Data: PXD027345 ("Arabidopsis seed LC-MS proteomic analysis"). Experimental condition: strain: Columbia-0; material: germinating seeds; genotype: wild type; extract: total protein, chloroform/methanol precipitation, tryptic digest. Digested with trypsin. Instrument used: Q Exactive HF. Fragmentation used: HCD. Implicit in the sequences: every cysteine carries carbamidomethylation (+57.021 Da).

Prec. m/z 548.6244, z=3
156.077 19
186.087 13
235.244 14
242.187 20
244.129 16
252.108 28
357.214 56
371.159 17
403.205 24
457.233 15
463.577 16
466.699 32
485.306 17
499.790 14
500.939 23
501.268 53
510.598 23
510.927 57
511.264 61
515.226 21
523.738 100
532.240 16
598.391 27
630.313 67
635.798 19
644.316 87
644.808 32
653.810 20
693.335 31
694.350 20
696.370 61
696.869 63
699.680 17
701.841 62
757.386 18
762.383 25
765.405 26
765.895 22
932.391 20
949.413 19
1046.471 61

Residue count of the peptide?
14 residues.

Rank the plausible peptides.
IKDKLPGHHNHNHP
ID confidence: 99%
Competing matches: none close

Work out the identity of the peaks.
949.41 -> y8, 1046.47 -> y9 +P, 523.74 -> y9++, 701.84 -> y12++ +DKL, 765.90 -> y13++ +K, 510.93 -> y13+++, 242.19 -> b2 +IK, 357.21 -> b3 +D, 485.31 -> b4 +K, 598.39 -> b5 +L, 696.37 -> b12++, 932.39 -> y8-NH3, 466.70 -> y8-NH3++, 515.23 -> y9-NH3++, 693.34 -> y12-NH3++, 757.39 -> y13-NH3++, 244.13 -> int. KD, 252.11 -> int. HN, 511.26 -> y13+++ iso1, 696.87 -> b12++ iso1